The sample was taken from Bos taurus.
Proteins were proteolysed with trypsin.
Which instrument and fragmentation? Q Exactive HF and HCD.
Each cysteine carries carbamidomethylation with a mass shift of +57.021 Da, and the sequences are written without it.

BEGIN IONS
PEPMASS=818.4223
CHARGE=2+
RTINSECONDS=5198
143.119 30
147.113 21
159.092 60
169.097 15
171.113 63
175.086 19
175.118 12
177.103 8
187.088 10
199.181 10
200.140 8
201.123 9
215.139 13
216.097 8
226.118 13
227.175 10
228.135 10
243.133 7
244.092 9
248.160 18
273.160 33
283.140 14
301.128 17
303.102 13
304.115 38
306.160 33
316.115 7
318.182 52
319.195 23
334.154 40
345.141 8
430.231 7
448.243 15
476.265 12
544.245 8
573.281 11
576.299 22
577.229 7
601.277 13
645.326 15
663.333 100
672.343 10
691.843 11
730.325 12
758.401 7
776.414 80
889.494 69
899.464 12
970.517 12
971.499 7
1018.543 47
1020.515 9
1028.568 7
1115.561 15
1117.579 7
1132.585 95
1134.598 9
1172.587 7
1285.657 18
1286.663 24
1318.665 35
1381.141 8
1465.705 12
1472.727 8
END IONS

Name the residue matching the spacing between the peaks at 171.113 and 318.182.
That is a gap of 147.069, so it matches phenylalanine (F) (residue mass 147.068).

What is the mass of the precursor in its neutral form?
1634.830 Da = 2 × (m/z − 1.00728).

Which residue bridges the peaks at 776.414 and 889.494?
The gap equals 113.080 and corresponds to leucine or isoleucine (L/I), which has a residue mass of 113.084.

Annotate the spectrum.
147.113,y(1)
248.160,y(2)
319.195,y(3)
448.243,y(4)
576.299,y(5)
663.333,y(6)
776.414,y(7)
889.494,y(8)
1018.543,y(9)
1132.585,y(10)
1318.665,y(11)
171.113,b(2)
318.182,b(3)
430.231,y(4)-H2O
645.326,y(6)-H2O
758.401,y(7)-H2O
1115.561,y(10)-NH3
601.277,b(5)-NH3
730.325,b(6)-NH3
143.119,a(2)
199.181,int(LL-CO)
201.123,int(LS)
215.139,int(EL-CO)
216.097,int(SQ)
227.175,int(LL)
243.133,int(EL)
244.092,int(NE)
301.128,int(WN)
306.160,int(FW-CO)
334.154,int(FW)
345.141,int(SQE)
159.092,immonium W

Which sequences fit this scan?
VAFWNELLSQEATK
Confidence: very high
Could also be: -

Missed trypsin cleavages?
Missed sites: 0.

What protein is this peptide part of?
Carboxylic ester hydrolase (BREH1, F6RL89), residues 544 to 557.

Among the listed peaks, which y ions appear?
y1, y2, y3, y4, y5, y6, y7, y8, y9, y10 and y11.

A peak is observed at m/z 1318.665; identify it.
m/z 1318.665 is assigned as y(11), that is, the last 11 residues (WNELLSQEATK), charge 1+.